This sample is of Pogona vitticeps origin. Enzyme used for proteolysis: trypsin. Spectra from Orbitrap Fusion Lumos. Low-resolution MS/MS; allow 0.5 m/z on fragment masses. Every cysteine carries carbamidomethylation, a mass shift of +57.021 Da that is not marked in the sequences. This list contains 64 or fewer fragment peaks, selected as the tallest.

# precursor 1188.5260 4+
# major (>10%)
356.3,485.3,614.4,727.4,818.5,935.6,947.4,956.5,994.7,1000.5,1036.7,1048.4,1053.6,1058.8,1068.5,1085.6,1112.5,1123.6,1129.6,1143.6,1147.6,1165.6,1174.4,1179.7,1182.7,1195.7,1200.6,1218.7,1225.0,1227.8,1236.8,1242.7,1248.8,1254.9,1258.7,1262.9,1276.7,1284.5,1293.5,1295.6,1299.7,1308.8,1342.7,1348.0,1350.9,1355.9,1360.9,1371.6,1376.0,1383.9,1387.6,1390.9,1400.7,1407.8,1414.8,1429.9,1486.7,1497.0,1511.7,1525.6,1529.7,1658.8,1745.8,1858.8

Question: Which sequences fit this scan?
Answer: VFTEKQSDTEELDEEISADLPEEEEISEDDVDENFKNMFR (confident)

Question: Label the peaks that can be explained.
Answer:
b8	935.6
y7	956.5
y16(2+)	994.7
b9	1036.7
y8-NH3	1068.5
y8	1085.6
y18(2+)	1123.6
b10-H2O	1147.6
b10	1165.6
y9-H2O	1182.7
y9	1200.6
y20-H2O(2+)	1227.8
y20(2+)	1236.8
b11-H2O	1276.7
y21(2+)	1293.5
y10	1299.7
y22(2+)	1350.9
b12	1407.8
y11	1414.8
y24(2+)	1429.9
y12-H2O	1511.7
y12	1529.7
y13	1658.8
y14	1745.8
y15	1858.8

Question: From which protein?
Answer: Calpain-11 (CAPN11, A0A6J0SWJ2), residues 504 to 543.

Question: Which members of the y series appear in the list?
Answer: y7, y8, y9, y10, y11, y12, y13, y14, y15, y16, y18, y20, y21, y22 and y24.